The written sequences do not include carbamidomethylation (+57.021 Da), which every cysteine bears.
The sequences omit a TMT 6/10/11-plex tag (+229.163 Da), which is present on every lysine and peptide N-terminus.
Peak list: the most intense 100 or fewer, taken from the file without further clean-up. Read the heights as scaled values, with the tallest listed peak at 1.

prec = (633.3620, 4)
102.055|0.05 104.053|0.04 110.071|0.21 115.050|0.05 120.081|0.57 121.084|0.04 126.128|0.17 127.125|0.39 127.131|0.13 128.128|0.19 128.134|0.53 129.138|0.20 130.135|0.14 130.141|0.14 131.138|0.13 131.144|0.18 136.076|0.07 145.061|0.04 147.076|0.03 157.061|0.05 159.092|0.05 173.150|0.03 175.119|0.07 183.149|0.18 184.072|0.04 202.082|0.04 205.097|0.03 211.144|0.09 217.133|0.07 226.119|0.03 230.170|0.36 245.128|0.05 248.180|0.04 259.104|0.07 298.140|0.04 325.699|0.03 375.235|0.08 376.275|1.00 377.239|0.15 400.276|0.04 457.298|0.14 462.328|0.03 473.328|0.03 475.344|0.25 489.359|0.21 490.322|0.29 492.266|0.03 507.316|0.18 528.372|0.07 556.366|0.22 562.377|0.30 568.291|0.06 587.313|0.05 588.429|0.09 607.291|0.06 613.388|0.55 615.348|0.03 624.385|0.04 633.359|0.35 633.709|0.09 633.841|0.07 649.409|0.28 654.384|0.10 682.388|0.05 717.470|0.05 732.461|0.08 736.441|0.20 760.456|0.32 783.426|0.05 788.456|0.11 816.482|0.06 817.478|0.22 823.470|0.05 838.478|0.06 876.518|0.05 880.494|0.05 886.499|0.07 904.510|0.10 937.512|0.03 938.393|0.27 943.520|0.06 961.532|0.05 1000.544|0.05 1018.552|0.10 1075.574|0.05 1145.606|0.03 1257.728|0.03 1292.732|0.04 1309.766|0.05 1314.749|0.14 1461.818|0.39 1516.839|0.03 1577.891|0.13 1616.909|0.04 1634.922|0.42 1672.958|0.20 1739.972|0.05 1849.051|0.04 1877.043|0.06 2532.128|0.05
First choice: FIPATGHSLRPLDIEFMK
Estimated confidence: almost certain
Theoretical neutral mass: 2529.4183 Da; Intensity explained: 51%; Cleavages seen: 11 of 17; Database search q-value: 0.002; Protein: Septin-9 (SEPTIN9, Q9UHD8); Organism: Homo sapiens; Neutral mass: 2529.419 Da; Cleavage: one end was not made by the enzyme
Identified fragments: 376.275 y1, 507.316 y2, 654.384 y3, 783.426 y4, 1577.891 y11, 377.239 b1, 490.322 b2, 816.482 b6, 1309.766 b10, 760.456 b12 2+, 1634.922 b13, 1877.043 b15, 1292.732 b10-NH3, 1616.909 b13-H2O, 462.328 a2, 1849.051 a15, 633.359 parent 4+, 102.055 E immonium, 104.053 M immonium, 110.071 H immonium, 120.081 F immonium, 230.170 whole tag, 126.128 reporter, 127.125 reporter, 127.131 reporter, 128.128 reporter, 128.134 reporter, 129.138 reporter, 130.135 reporter, 130.141 reporter, 131.138 reporter, 131.144 reporter, 121.084 F immonium iso1

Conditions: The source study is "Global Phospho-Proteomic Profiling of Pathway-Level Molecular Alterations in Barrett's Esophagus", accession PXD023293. Origin (species): Homo sapiens. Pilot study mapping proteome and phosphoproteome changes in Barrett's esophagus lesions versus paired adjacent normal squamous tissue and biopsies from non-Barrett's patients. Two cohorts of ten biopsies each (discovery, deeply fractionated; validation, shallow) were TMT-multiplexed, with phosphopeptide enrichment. Proteins were cut into peptides with trypsin. The data come from Q Exactive HF-X. Fragment peaks have been charge-reduced to 1+ wherever their charge could be determined.